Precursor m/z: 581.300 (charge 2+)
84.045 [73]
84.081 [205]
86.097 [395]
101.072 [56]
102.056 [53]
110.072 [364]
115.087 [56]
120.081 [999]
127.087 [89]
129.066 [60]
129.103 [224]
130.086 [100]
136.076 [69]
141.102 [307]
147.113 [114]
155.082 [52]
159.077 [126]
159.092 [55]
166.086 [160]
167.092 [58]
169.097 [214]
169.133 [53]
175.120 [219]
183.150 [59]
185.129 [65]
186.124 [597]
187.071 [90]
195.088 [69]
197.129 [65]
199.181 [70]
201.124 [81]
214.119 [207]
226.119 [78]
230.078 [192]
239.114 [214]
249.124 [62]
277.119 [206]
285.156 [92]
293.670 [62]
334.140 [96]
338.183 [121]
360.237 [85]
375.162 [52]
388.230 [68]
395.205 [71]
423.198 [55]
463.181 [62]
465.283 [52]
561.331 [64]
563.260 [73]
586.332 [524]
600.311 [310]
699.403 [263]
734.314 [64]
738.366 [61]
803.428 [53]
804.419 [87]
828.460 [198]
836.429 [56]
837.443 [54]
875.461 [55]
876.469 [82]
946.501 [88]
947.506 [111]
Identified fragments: 175.120 = y1 +R, 360.237 = y3 +GK, 586.332 = y5 +PE, 293.670 = y5++, 828.460 = y7 +EL, 187.071 = b2 +DA, 334.140 = b3 +F, 463.181 = b4 +E, 285.156 = y5-NH3++, 159.077 = a2, 84.045 = immonium E-H2O, 84.081 = immonium K-NH3, 86.097 = immonium L/I, 102.056 = immonium E, 120.081 = immonium F
Potential peptides:
1. DAFELPEGKR - 0.99
Mods: none
Chemical formula: C51H80N14O17
Calculated monoisotopic mass: 1160.5826 Da
Intensity explained: 36%
Backbone bonds with an ion: 6 of 9
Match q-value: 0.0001
From protein: fumarylacetoacetase (fahA, A0ABY6I9W1)
Protein positions: 363-372
Taxon: Streptomyces peucetius

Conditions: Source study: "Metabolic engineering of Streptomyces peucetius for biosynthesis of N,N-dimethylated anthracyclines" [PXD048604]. The analysed material came from Streptomyces peucetius subsp. caesius. The sample was digested using trypsin. The measurements used Q Exactive HF as the mass spectrometer and HCD for fragmentation.